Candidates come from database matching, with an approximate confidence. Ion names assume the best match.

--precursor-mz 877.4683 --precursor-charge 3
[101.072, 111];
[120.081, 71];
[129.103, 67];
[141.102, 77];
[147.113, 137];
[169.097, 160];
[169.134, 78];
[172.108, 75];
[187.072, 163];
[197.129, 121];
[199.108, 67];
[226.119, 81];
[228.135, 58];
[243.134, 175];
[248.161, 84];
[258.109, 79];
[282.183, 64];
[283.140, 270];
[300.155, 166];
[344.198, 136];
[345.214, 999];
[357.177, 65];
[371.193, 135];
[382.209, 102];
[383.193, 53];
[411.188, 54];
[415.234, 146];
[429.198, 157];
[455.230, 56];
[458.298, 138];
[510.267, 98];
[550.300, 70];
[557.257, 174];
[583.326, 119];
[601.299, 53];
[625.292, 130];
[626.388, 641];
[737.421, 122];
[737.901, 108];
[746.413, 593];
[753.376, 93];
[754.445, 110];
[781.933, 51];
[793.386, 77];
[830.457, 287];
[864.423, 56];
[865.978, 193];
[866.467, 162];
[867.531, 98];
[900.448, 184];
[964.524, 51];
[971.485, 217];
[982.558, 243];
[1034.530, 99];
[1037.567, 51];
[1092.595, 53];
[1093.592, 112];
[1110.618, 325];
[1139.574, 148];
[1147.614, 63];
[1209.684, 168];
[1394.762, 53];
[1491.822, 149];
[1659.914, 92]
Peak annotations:
| m/z | ion |
|---|---|
| 147.11 | y1 |
| 248.16 | y2 |
| 345.21 | y3 |
| 458.30 | y4 |
| 626.39 | y6 |
| 754.45 | y7 |
| 867.53 | y8 |
| 982.56 | y9 |
| 1110.62 | y10 |
| 1209.68 | y11 |
| 1394.76 | y13 |
| 1491.82 | y14 |
| 746.41 | y14++ |
| 781.93 | y15++ |
| 1659.91 | y16 |
| 830.46 | y16++ |
| 865.98 | y17++ |
| 1037.57 | y20++ |
| 187.07 | b2 |
| 300.16 | b3 |
| 429.20 | b4 |
| 557.26 | b5 |
| 753.38 | b7 |
| 900.45 | b8 |
| 971.49 | b9 |
| 1139.57 | b11 |
| 129.10 | y1-H2O |
| 737.42 | y7-NH3 |
| 1093.59 | y10-NH3 |
| 737.90 | y14-NH3++ |
| 411.19 | b4-H2O |
| 141.10 | internal AP-CO |
| 169.10 | internal AP |
| 169.13 | internal PV-CO |
| 197.13 | internal PV |
| 199.11 | internal PT |
| 226.12 | internal QP |
| 228.14 | internal QV |
| 243.13 | internal Q(deam)L |
| 258.11 | internal EQ |
| 282.18 | internal PAL |
| 283.14 | internal PGQ |
| 344.20 | internal PVF |
| 357.18 | internal QDI |
| 371.19 | internal LEQ |
| 382.21 | internal PGQV |
| 415.23 | internal PVFA |
| 510.27 | internal PGQVQ |
| 550.30 | internal PAPGQV |
| 583.33 | internal PVFAPA |
| 625.29 | internal PGQVQD |
| 101.07 | immonium Q |
| 120.08 | immonium F |
Peptide: GQ(deam)LEQPVFAPAPGQVQDIQPALPTK - 99%
Modifications: deamidation on Q2
Chemical formula: C119H188N30O37
Matched intensity: 91%
Cleavages seen: 20 of 24
Protein match: Involucrin (IVL, P07476)
Residues: 538-562
Protein's organism: Homo sapiens
Residues whose order the peaks leave open: G1-Q2, P6-V7, G13-Q14, P20-A21

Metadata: Sampled organism(s): Homo sapiens. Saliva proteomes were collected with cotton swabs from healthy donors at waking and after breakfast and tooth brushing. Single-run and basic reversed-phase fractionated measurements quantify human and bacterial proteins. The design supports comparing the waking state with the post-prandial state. Sample conditions: material: saliva; clinical group: healthy; fraction: 7. Peptides were produced with trypsin as the protease. The fragments were produced by HCD.